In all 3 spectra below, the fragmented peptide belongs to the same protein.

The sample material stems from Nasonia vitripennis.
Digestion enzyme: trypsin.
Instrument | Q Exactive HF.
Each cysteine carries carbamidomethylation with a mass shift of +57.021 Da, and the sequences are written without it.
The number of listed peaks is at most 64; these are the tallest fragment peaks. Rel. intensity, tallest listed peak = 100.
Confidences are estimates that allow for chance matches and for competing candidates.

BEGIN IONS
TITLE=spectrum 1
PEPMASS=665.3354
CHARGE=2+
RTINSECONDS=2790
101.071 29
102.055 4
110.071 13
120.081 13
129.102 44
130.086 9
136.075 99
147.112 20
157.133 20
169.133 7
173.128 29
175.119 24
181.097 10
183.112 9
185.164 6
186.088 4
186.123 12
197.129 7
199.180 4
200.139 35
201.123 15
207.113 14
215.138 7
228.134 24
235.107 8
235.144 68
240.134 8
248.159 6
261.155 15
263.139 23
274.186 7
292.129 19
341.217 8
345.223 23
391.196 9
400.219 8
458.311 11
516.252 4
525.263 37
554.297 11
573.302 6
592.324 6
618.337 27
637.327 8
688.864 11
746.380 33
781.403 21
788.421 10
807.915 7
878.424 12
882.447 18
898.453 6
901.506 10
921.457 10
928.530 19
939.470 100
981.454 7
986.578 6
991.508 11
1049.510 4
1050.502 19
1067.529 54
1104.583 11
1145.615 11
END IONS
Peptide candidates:
1) VYQGTYCIAVR (prob. 99%)
Assignments: 101.071: immonium Q, 136.075: immonium Y, 175.119: y1, 186.088: internal-QG, 235.144: a2, 263.139: b2, 274.186: y2, 292.129: internal-YQ, 345.223: y3, 391.196: b3, 458.311: y4, 525.263: y9-H2O^2+, 618.337: y5, 781.403: y6, 882.447: y7, 921.457: y8-H2O, 939.470: y8, 1049.510: y9-H2O, 1050.502: y9-NH3, 1067.529: y9

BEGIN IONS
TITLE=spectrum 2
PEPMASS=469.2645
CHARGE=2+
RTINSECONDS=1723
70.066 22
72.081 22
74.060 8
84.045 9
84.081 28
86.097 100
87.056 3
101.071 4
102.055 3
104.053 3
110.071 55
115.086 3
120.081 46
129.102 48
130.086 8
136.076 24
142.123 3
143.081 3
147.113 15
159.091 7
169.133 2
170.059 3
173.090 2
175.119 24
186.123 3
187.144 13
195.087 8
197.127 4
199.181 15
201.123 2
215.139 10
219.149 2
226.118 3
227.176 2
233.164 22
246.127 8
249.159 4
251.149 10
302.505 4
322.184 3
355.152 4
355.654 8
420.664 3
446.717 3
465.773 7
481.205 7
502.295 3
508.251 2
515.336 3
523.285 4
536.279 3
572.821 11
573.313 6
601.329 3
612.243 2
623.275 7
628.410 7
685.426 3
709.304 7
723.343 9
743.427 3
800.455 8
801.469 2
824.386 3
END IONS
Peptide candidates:
1) HGDLLLNR (prob. 99%)
Assignments: 86.097: immonium L/I, 87.056: immonium N, 110.071: immonium H, 175.119: y1, 195.087: b2, 515.336: y4, 536.279: b5, 628.410: y5, 743.427: y6, 800.455: y7

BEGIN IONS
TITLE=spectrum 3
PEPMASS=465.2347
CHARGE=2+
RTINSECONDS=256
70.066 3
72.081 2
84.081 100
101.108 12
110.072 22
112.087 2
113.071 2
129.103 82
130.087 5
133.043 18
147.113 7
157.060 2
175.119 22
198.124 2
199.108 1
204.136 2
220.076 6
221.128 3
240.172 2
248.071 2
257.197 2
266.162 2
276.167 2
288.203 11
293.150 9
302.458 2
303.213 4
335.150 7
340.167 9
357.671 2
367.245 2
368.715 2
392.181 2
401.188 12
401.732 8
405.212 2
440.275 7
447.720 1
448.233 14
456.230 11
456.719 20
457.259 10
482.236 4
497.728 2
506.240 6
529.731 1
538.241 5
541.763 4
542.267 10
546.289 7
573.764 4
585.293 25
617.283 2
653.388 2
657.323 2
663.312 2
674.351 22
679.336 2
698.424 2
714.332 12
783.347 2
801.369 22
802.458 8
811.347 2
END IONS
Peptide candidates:
1) KSEHLCR (prob. 99%)
Assignments: 84.081: immonium K-NH3, 101.108: a1, 110.072: immonium H, 112.087: immonium R-NH3, 133.043: immonium C(cam), 175.119: y1, 198.124: b2-H2O, 199.108: b2-NH3, 293.150: y4^2+, 335.150: y2, 357.671: y5^2+, 392.181: y6-H2O^2+, 401.188: y6^2+, 448.233: y3, 456.230: precursor-H2O^2+, 456.719: precursor-NH3^2+, 482.236: b4, 585.293: y4, 714.332: y5, 801.369: y6

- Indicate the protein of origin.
  26S proteasome non-ATPase regulatory subunit 6 (100123673, A0A7M7LK01).

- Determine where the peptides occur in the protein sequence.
  KSEHLCR (107-113), VYQGTYCIAVR (182-192), HGDLLLNR (372-379).

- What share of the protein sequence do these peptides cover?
  Together they cover 26 out of 389 residues (7%).